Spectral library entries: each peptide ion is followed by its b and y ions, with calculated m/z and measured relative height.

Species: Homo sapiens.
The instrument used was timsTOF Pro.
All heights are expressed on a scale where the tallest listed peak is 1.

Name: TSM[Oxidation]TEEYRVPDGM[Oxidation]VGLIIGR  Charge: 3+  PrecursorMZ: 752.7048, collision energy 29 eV
<peaks>
- 336.122|0.488 [b3]
- 345.224|0.641 [y3]
- 437.170|0.435 [b4]
- 566.213|0.349 [b5]
- 571.393|0.378 [y5]
- 572.313|0.631 [y11++]
- 621.847|0.435 [y12++]
- 628.414|0.411 [y6]
- 695.255|1.000 [b6]
- 699.898|0.096 [y13++]
- 727.482|0.325 [y7]
- 781.430|0.526 [y14++]
- 845.951|0.498 [y15++]
- 858.319|0.297 [b7]
- 874.518|0.263 [y8]
- 910.472|0.359 [y16++]
- 960.996|0.258 [y17++]
- 1034.514|0.053 [y18++]
- 1041.498|0.574 [b19++]
- 1113.488|0.641 [b9]
- 1143.619|0.211 [y11]
- 1382.589|0.368 [b12]
</peaks>

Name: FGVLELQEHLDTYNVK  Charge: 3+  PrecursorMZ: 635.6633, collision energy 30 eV
<peaks>
- 304.166|0.389 [b3]
- 360.224|0.202 [y3]
- 523.287|0.385 [y4]
- 546.292|0.433 [b5]
- 559.777|0.428 [y9++]
- 624.335|0.254 [y5]
- 659.376|0.175 [b6]
- 680.349|0.333 [y11++]
- 691.851|0.218 [b12++]
- 739.362|0.298 [y6]
- 744.870|0.663 [y12++]
- 801.412|1.000 [y13++]
- 830.404|0.302 [b14++]
- 850.946|0.353 [y14++]
- 852.446|0.298 [y7]
- 879.457|0.405 [y15++]
- 879.938|0.345 [b15++]
- 989.505|0.210 [y8]
- 1118.548|0.115 [y9]
- 1359.690|0.075 [y11]
</peaks>

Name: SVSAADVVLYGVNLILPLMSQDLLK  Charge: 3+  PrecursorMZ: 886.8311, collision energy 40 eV
<peaks>
- 416.214|0.551 [b5]
- 522.792|0.491 [y9++]
- 579.334|1.000 [y10++]
- 630.309|0.336 [b7]
- 729.378|0.388 [b8]
- 834.439|0.243 [y7]
- 909.016|0.378 [y16++]
- 1044.576|0.229 [y9]
- 1062.547|0.538 [b11]
- 1064.626|0.481 [y19++]
- 1161.615|0.131 [b12]
</peaks>

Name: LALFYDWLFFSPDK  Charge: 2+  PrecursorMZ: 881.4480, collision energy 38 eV
<peaks>
- 298.213|0.596 [b3]
- 359.193|0.376 [y3]
- 445.281|0.837 [b4]
- 446.225|1.000 [y4]
- 593.293|0.418 [y5]
- 608.344|0.730 [b5]
- 723.371|0.248 [b6]
- 740.361|0.851 [y6]
- 853.445|0.170 [y7]
- 909.451|0.482 [b7]
- 1022.535|0.433 [b8]
- 1039.525|0.461 [y8]
- 1154.552|0.780 [y9]
- 1317.615|0.695 [y10]
- 1403.703|0.383 [b11]
</peaks>

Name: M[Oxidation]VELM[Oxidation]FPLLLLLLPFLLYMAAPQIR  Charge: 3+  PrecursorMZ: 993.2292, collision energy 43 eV
<peaks>
- 513.314|1.000 [y4]
- 584.352|0.351 [y5]
- 655.389|0.878 [y6]
- 710.394|0.623 [y12++]
- 786.429|0.474 [y7]
- 993.478|0.351 [b8]
- 1106.562|0.474 [b9]
- 1175.661|0.421 [y10]
</peaks>

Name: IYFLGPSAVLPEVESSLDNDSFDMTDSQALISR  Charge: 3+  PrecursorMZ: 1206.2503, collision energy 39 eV
<peaks>
- 424.223|1.000 [b3]
- 1121.562|0.661 [y10]
- 1236.589|0.726 [y11]
- 1585.716|0.758 [y14]
</peaks>

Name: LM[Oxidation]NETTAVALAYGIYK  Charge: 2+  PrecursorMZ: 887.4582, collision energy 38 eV
<peaks>
- 261.127|0.733 [b2]
- 310.176|0.494 [y2]
- 375.170|0.556 [b3]
- 423.260|0.605 [y3]
- 480.282|0.783 [y4]
- 504.212|0.450 [b4]
- 605.260|1.000 [b5]
- 643.345|0.550 [y5]
- 706.308|0.567 [b6]
- 714.382|0.928 [y6]
- 777.345|0.361 [b7]
- 827.466|0.294 [y7]
- 876.413|0.544 [b8]
- 898.503|0.478 [y8]
- 947.450|0.422 [b9]
- 997.572|0.533 [y9]
- 1060.534|0.056 [b10]
- 1068.609|0.133 [y10]
- 1131.571|0.250 [b11]
- 1169.656|0.372 [y11]
- 1270.704|0.256 [y12]
- 1399.747|0.378 [y13]
- 1513.790|0.122 [y14]
- 1627.804|0.478 [b15]
</peaks>

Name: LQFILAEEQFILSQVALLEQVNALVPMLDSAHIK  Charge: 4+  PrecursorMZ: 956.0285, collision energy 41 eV
<peaks>
- 242.150|0.500 [b2]
- 389.218|0.753 [b3]
- 397.256|1.000 [y3]
- 468.293|0.282 [y4]
- 502.302|0.528 [b4]
- 506.268|0.655 [y9++]
- 555.325|0.605 [y5]
- 615.386|0.951 [b5]
- 670.352|0.458 [y6]
- 686.424|0.134 [b6]
- 704.884|0.747 [y13++]
- 754.419|0.859 [y14++]
- 783.436|0.965 [y7]
- 815.466|0.493 [b7]
- 882.969|0.782 [y16++]
- 914.476|0.507 [y8]
- 939.511|0.613 [y17++]
- 944.509|0.458 [b8]
- 996.053|0.577 [y18++]
- 1011.529|0.239 [y9]
- 1031.572|0.394 [y19++]
- 1072.567|0.507 [b9]
- 1081.106|0.669 [y20++]
- 1110.598|0.338 [y10]
- 1145.135|0.697 [y21++]
- 1188.651|0.683 [y22++]
- 1219.636|0.268 [b10]
- 1332.720|0.465 [b11]
- 1375.270|0.373 [y25++]
- 1445.804|0.359 [b12]
</peaks>

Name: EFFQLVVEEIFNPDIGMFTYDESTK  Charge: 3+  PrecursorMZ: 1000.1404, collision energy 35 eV
<peaks>
- 424.187|1.000 [b3]
- 552.245|0.665 [b4]
- 665.329|0.311 [b5]
- 742.325|0.323 [y6]
- 752.337|0.453 [y13++]
- 764.398|0.472 [b6]
- 809.359|0.870 [y14++]
- 843.373|0.124 [y7]
- 863.466|0.478 [b7]
- 882.893|0.385 [y15++]
- 990.441|0.323 [y8]
- 1003.956|0.348 [y17++]
- 1121.551|0.360 [b9]
- 1178.503|0.546 [y10]
- 1234.635|0.528 [b10]
- 1503.667|0.509 [y13]
</peaks>